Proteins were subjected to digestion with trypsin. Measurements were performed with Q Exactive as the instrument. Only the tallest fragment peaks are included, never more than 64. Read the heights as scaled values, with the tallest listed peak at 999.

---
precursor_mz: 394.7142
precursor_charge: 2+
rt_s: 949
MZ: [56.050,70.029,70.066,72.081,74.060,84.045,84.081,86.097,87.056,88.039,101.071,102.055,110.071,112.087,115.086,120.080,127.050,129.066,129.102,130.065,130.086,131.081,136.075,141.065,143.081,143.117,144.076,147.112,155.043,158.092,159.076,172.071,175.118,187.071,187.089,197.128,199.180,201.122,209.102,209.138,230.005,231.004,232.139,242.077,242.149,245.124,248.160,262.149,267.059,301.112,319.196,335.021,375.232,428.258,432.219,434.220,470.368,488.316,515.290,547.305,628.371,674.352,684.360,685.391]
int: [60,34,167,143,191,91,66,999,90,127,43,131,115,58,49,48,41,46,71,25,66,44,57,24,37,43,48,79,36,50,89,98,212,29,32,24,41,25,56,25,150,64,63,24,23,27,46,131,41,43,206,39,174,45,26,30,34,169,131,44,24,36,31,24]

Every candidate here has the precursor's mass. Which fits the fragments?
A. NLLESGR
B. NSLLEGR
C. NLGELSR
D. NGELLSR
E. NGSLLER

Chosen: D (NGELLSR).

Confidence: 0.98
Peaks accounted for:
175.118	y(1)
262.149	y(2)
375.232	y(3)
488.316	y(4)
172.071	b(2)
301.112	b(3)
158.092	y(1)-NH3
245.124	y(2)-NH3
155.043	b(2)-NH3
87.056	a(1)
144.076	a(2)
84.045	immonium E-H2O
86.097	immonium L/I
102.055	immonium E
112.087	immonium R-NH3